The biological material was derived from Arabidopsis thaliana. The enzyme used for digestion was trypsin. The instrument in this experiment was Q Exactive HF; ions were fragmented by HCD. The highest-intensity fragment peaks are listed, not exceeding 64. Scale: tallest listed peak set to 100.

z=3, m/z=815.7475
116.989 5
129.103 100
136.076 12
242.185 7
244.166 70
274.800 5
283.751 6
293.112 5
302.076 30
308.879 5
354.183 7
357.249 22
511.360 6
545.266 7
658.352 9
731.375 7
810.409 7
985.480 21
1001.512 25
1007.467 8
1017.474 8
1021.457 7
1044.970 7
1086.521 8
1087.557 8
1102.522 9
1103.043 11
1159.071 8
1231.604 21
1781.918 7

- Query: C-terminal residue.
  K, lysine.

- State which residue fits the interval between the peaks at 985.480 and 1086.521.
  Observed difference: 101.041. Matching residue: threonine (T). Residue mass: 101.048.

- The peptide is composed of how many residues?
  Length: 22 residues.

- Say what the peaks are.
  * 244.166 = y2 +PK
* 357.249 = y3 +L
* 1001.512 = y9
* 1231.604 = y11 +TE
* 1017.474 = y18^2
* 1102.522 = y20^2 +GL
* 1159.071 = y21^2 +L
* 242.185 = b2 +KL
* 511.360 = b5 +GLV
* 985.480 = b9
* 1086.521 = b10 +T
* 658.352 = b12^2 +KT
* 129.103 = y1-H2O

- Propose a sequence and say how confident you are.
  KLGLVDDEDTKTEGETIEDLPK
Conf.: 99%

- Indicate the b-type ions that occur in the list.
  b2, b5, b9, b10 and b12.

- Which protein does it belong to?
  Guanine nucleotide-binding protein-like NSN1 (NSN1, Q9M8Z5), residues 93 to 114; the same sequence is also encoded elsewhere (other genes: 3).

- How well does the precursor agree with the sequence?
  We calculate m/z 815.7463, so the error is +1.5 ppm.

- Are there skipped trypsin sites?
  Yes, 2; the enzyme did not cut after K1 and K11.